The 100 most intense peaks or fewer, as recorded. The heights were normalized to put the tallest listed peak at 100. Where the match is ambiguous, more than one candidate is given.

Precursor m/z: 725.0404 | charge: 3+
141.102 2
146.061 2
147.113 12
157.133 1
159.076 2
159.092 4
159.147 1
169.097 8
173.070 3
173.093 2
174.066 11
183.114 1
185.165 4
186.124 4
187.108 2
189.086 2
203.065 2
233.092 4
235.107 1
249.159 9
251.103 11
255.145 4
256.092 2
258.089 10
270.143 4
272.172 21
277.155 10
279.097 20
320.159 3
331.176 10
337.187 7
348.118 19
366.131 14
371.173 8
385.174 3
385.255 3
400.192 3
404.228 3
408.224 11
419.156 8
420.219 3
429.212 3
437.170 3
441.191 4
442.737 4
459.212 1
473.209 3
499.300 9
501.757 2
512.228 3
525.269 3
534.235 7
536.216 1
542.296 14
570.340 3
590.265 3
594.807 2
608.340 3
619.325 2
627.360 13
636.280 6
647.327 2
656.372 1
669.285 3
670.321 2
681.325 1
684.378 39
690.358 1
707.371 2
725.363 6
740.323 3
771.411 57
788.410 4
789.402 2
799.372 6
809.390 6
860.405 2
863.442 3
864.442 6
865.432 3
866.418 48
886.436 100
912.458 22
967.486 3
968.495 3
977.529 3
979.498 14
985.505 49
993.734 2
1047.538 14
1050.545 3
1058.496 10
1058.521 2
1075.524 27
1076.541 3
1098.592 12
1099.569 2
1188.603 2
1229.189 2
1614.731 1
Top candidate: [Carbamidomethyl]-ENKLPC[Carbamidomethyl]IYLVDSGGANLPR - 40%; ENK[Carbamidomethyl]LPC[Carbamidomethyl]IYLVDSGGANLPR - 15%; E[Carbamidomethyl]NKLPC[Carbamidomethyl]IYLVDSGGANLPR - 15%
Positional isomers that this scan does not fully resolve.
Precursor neutral mass: 2172.099 Da
Peak assignments for the first candidate: 159.08 -> a1+, 203.07 -> int(DS), 255.15 -> y2-NH3+, 258.09 -> int(PC[Carbamidomethyl]), 272.17 -> y2+, 277.16 -> y5-NH3++, 371.17 -> int(LPC[Carbamidomethyl]), 385.26 -> y3+, 400.19 -> b6++, 429.21 -> b3+, 499.30 -> y4+, 525.27 -> b4-NH3+, 534.24 -> int(PC[Carbamidomethyl]IY), 542.30 -> b4+, 570.34 -> y5+, 594.81 -> b9++, 627.36 -> y6+, 684.38 -> y7+, 771.41 -> y8+, 799.37 -> b6+, 864.44 -> y16-NH3++, 886.44 -> y9+, 912.46 -> b7+, 967.49 -> y10-H2O+, 968.50 -> y10-H2O+ isotope, 985.51 -> y10+, 1058.50 -> b8-NH3+, 1075.52 -> b8+, 1098.59 -> y11+, 1188.60 -> b9+

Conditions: The material is from Caenorhabditis elegans. Conditions of this sample: material: whole worm lysate, RNA bait pulldown; time: gravid adult; medium: NGM plates with E. coli HB101. Protease used: trypsin. Analysis was carried out on Q Exactive. Fragment peaks have been charge-reduced to 1+ wherever their charge could be determined.